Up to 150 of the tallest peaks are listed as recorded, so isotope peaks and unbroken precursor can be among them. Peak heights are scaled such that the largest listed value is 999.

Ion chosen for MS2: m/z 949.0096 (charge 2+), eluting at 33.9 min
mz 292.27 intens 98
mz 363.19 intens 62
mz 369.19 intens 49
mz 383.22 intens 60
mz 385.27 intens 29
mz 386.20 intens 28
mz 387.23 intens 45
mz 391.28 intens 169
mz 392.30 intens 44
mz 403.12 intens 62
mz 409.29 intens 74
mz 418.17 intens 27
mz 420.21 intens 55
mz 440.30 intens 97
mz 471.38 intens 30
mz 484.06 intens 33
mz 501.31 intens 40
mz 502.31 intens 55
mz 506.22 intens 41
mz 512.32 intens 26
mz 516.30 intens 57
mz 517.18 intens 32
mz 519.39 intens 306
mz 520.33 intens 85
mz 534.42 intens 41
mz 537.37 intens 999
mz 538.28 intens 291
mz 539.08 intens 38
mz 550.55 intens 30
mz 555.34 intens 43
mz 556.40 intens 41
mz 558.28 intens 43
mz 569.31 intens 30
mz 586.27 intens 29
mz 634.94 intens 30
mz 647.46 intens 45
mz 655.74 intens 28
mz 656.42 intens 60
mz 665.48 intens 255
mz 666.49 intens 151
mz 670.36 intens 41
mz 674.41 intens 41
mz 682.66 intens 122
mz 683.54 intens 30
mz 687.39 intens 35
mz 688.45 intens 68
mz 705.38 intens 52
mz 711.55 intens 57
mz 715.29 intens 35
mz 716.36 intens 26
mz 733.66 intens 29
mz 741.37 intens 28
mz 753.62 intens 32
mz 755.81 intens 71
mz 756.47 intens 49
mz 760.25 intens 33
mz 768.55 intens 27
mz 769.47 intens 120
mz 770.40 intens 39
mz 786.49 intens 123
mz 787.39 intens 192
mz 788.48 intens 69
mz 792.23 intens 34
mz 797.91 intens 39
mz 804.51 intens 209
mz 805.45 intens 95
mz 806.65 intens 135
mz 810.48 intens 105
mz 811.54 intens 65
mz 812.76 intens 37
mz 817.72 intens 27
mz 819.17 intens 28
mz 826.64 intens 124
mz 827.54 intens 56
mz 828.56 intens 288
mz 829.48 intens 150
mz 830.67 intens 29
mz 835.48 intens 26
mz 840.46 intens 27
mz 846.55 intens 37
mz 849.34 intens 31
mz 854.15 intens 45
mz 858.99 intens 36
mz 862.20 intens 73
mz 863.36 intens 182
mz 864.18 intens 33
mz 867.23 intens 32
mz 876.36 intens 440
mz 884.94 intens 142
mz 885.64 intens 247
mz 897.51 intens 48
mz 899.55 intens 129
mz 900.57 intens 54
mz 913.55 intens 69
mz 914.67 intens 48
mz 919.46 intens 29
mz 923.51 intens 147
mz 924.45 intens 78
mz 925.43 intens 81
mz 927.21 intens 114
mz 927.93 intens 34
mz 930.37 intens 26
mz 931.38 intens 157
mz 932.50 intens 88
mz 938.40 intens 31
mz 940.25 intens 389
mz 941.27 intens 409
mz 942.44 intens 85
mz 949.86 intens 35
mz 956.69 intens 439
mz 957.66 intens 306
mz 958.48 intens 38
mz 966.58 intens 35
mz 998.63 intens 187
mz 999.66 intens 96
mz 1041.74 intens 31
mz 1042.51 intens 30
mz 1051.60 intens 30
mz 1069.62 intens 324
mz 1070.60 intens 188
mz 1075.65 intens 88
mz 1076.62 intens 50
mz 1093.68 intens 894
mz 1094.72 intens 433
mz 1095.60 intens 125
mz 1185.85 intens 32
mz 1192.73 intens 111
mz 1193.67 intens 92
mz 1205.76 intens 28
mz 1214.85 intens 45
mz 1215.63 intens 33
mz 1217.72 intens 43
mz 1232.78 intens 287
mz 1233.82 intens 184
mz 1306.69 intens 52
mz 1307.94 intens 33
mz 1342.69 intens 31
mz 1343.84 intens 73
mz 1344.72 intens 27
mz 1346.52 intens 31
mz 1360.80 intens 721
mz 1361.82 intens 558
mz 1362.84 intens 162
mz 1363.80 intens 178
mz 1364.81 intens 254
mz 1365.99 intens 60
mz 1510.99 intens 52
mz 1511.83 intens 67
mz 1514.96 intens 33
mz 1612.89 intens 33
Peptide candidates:
1. TALTFGNVHGAYKPGHVK, 99%
Theoretical neutral mass: 1896.0006 Da
Precursor mass error: +2.1 ppm
Precursor neutral mass: 1896.005 Da
Specificity: one end was not made by the enzyme
Annotated peaks:
- 383.22: y3
- 387.23: b4
- 440.30: y4
- 516.30: b5-H2O
- 519.39: y5-H2O
- 534.42: b5
- 537.37: y5
- 538.28: y5 iso1
- 647.46: y6-H2O
- 665.48: y6
- 682.66: y13²⁺
- 687.39: b7-H2O
- 688.45: b7-NH3
- 705.38: b7
- 786.49: b8-H2O
- 787.39: b8-NH3
- 788.48: b8-NH3 iso1
- 804.51: b8
- 805.45: b8 iso1
- 806.65: y15²⁺
- 810.48: y7-H2O
- 826.64: b16²⁺
- 828.56: y7
- 829.48: y7 iso1
- 863.36: y16²⁺
- 876.36: b17²⁺
- 899.55: y8
- 900.57: y8 iso1
- 913.55: a9
- 923.51: b9-H2O
- 940.25: parent-H2O²⁺
- 956.69: y9
- 957.66: y9 iso1
- 998.63: b10
- 999.66: b10 iso1
- 1051.60: b11-H2O
- 1069.62: b11
- 1070.60: b11 iso1
- 1075.65: y10-H2O
- 1093.68: y10
- 1094.72: y10 iso1
- 1192.73: y11
- 1193.67: y11 iso1
- 1232.78: b12
- 1233.82: b12 iso1
- 1306.69: y12
- 1342.69: b13-H2O
- 1343.84: b13-NH3
- 1344.72: b13-NH3 iso1
- 1360.80: b13
- 1361.82: b13 iso1
- 1363.80: y13
- 1514.96: b15

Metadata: Sample source (organism): Cutibacterium granulosum DSM 20700. Digestion protease: trypsin. Data were collected with CID fragmentation on Orbitrap Fusion Lumos. Fragments were measured at unit resolution, so match them within 0.5 m/z.